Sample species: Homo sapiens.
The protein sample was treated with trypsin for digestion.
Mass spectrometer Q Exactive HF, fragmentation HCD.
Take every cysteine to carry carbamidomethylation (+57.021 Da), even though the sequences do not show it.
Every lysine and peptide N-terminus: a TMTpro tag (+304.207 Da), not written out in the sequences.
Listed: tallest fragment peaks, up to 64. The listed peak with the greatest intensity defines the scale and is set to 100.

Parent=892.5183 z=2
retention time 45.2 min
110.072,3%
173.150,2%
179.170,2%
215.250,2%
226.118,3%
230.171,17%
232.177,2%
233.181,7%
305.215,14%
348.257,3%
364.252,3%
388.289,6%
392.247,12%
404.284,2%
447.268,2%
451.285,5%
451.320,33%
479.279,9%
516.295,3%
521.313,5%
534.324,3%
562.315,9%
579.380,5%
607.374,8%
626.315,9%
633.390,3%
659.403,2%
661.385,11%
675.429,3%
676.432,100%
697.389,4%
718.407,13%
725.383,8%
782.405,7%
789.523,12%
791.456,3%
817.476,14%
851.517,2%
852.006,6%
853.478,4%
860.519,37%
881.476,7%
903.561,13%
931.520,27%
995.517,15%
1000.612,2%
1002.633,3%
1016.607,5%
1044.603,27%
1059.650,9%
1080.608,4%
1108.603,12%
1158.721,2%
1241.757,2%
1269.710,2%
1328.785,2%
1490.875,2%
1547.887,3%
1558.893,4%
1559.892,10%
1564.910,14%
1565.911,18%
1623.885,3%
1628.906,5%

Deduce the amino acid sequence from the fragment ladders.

The precursor at m/z 892.5183, charge 2+, has a neutral mass of 1783.022 Da.

In the y series, reading runs from the C-terminus and begins at water plus a proton (19.018):
y1 451.320: +432.302 = K(+304.21)
y2 579.380: +128.060 = Q
y3 676.432: +97.052 = P
y4 789.523: +113.091 = L/I
y5 903.561: +114.038 = N
y6 1002.633: +99.072 = V
y7 1059.650: +57.017 = G
y8 1158.721: +99.071 = V
What remains between the final y ion and the whole peptide (MH+)? 625.31 = residues left unassigned

b ladder, starting at 1.007 for a proton, read from the N-terminus:
b1 392.247: +391.240 = S with the terminal +304.21
b2 479.279: +87.032 = S
b3 626.315: +147.036 = M(+15.99)
b4 725.383: +99.068 = V
b5 782.405: +57.022 = G
b6 881.476: +99.071 = V
b7 995.517: +114.041 = N
b8 1108.603: +113.086 = L/I
From the end of the b ladder to the whole peptide (MH+, less water): 657.42 = residues left unassigned

Matched peptide: SSM[Oxidation]VGVNLPQK. Calculated mass: 1783.016 Da. Note that the steps do not separate L from I.

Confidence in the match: 0.99
Labelled peaks:
internal-PQ: 226.118
intact tag: 305.215
a1: 364.252
b1: 392.247
a2: 451.285
y1: 451.320
b2: 479.279
b3-CH4SO: 562.315
y2: 579.380
b3: 626.315
y3-NH3: 659.403
b4-CH4SO: 661.385
y3: 676.432
a4: 697.389
b5-CH4SO: 718.407
b4: 725.383
b5: 782.405
y4: 789.523
b6-CH4SO: 817.476
a6: 853.478
precursor-CH4SO++: 860.519
b6: 881.476
y5: 903.561
b7-CH4SO: 931.520
b7: 995.517
y6: 1002.633
b8-CH4SO: 1044.603
y7: 1059.650
a8: 1080.608
b8: 1108.603
y8: 1158.721
y9-CH4SO: 1241.757
b10-CH4SO: 1269.710
y10-CH4SO: 1328.785